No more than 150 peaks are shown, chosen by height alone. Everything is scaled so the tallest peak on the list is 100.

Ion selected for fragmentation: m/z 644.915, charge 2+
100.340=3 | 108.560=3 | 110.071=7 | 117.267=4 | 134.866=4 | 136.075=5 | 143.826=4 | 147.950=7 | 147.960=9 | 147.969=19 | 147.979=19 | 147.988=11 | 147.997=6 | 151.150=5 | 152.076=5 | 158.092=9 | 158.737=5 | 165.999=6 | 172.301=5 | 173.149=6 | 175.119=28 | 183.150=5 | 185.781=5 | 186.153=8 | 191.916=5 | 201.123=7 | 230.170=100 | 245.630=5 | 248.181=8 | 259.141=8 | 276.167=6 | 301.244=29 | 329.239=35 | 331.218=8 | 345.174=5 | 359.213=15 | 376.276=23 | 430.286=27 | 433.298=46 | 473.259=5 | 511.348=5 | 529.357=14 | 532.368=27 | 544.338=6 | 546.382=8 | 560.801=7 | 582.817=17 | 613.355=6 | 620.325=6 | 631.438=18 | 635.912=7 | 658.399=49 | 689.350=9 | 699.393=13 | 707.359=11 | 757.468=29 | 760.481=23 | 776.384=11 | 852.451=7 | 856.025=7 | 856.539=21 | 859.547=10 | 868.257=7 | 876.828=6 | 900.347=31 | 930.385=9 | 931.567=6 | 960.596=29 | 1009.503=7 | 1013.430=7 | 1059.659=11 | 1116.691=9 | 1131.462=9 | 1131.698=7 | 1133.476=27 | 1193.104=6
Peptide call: (tmt)-VTVEVVGK(tmt) - 0.99
Chemical formula: C53[13C]8H107N11[15N]2O16
Share of listed intensity explained: 49%
Cleavages seen: 7 of 7
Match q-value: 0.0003
Labelled peaks: intact tag = 230.170; b(4) = 658.399; y(2) = 433.298; b(1) = 329.239; a(1) = 301.244; y(7) = 960.596; b(5) = 757.468; b(2) = 430.286; y(3) = 532.368; y(5) = 760.481; y(1) = 376.276; b(6) = 856.539; y(4) = 631.438; b(3) = 529.357; y(6) = 859.547; prec-H2O++ = 635.912; b(3)-H2O = 511.348

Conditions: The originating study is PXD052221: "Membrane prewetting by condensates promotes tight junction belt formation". Sampled organism(s): Canis lupus familiaris. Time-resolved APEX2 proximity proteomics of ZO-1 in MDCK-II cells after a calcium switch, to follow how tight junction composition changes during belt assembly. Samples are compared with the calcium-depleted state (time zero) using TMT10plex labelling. Recorded for this sample: strain: MDCK-II. Digestion protease: trypsin. What were the spectra measured on? Orbitrap Fusion Lumos.